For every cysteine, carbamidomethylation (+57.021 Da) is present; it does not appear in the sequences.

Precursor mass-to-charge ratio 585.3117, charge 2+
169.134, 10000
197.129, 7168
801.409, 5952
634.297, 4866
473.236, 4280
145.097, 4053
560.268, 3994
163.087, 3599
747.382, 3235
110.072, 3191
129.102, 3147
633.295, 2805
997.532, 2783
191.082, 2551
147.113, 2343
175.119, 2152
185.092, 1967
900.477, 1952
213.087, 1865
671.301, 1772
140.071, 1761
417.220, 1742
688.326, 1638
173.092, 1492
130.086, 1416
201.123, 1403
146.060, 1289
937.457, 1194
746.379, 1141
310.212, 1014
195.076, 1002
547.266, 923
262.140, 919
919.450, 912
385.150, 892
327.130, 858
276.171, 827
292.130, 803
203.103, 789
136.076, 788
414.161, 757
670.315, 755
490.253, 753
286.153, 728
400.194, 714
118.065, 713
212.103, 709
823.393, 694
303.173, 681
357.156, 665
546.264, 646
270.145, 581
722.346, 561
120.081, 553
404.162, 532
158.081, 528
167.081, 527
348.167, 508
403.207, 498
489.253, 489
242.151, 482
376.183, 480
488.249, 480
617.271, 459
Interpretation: TAPVIQSPNDK (confidence 99%)
PTMs: none; Molecular formula: C50H84N14O18; Monoisotopic mass: 1168.6088 Da; Precursor mass error: +0.0 ppm; Bond coverage: 9 of 10; From protein: SFRICE_003915 (SFRICE_003915, A0A2H1V5Y6); Position in protein: 88-98; Measured neutral mass: 1168.609 Da
Annotation:
ion	m/z
y1-18	129.10
y1-17	130.09
a2	145.10
y1	147.11
b2	173.09
a3	242.15
y2	262.14
b3	270.15
internal-PVI	310.21
internal-PND	327.13
y3	376.18
internal-SPND	414.16
y4	473.24
y5	560.27
y6-18	670.32
y6-17	671.30
y6	688.33
y7	801.41
y8	900.48
y9	997.53

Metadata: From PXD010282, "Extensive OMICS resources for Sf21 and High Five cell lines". Species in the dataset: Spodoptera frugiperda and Trichoplusia ni. Recorded for this sample: strain: Sf21; material: cells; extract: tryptic peptides, high pH reversed-phase prefractionated; method: MaxQuant Andromeda peak list, HCD FTMS. Digestion of the proteins employed trypsin. Multiply charged fragments may be listed at their singly charged m/z, since the data were charge-deconvoluted.